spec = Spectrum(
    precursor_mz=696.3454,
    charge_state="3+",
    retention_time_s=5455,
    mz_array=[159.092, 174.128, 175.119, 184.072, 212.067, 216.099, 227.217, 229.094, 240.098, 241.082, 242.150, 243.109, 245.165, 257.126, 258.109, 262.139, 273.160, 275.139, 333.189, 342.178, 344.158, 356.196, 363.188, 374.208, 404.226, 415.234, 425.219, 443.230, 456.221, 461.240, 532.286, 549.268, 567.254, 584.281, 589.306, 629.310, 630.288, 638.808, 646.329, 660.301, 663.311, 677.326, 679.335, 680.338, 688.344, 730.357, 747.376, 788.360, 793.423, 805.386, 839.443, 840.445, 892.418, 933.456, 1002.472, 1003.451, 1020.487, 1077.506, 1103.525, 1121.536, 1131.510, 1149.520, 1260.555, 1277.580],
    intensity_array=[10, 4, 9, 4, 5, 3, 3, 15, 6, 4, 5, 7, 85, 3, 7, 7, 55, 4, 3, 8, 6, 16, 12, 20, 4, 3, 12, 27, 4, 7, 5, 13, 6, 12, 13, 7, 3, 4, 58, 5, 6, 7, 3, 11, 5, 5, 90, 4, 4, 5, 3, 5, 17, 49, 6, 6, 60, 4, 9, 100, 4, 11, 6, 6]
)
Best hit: NNLNQLIQEQSQQWTDK
ID confidence: 99%
PTMs: none | Theoretical neutral mass: 2086.0079 Da | Precursor error: +3.1 ppm | Share of listed intensity explained: 23% | Bonds covered: 12 of 16 | Protein match: Unconventional myosin-Va (myo5aa, A0AB32TCA0) | Neutral mass: 2086.014 Da
Identified fragments: imm(W) = 159.09; b2-17 = 212.07; b2 = 229.09; y2 = 262.14; y4^2 = 275.14; b3 = 342.18; internal-QSQ = 344.16; internal-LNQ = 356.20; y3 = 363.19; b4 = 456.22; y4 = 549.27; b5-17 = 567.25; b5 = 584.28; y10-18^2 = 630.29; y5-17 = 660.30; y5 = 677.33; b6-17 = 680.34; y6-17 = 788.36; b7-17 = 793.42; y6 = 805.39; y7 = 892.42; y8-18 = 1002.47; y8-17 = 1003.45; y9-18 = 1131.51; y9 = 1149.52; y10-17 = 1260.56; y10 = 1277.58

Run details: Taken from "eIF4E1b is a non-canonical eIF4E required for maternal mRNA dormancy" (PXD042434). Sample from Danio rerio. Cleaved with trypsin. Fragmentation mode: HCD.